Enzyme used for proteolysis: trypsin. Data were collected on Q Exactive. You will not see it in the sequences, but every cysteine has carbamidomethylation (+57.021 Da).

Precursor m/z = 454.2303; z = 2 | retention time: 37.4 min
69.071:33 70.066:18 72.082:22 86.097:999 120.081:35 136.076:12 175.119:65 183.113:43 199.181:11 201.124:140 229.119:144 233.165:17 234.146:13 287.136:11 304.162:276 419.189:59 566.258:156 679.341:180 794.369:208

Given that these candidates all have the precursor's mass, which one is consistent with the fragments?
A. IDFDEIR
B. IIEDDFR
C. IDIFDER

Pick C, IDIFDER.

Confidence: confident
Annotation:
  86.097 imm(L/I)
  304.162 y2+
  794.369 y6+
  679.341 y5+
  566.258 y4+
  229.119 b2+
  201.124 a2+
  175.119 y1+
  419.189 y3+
  120.081 imm(F)
  287.136 y2-NH3+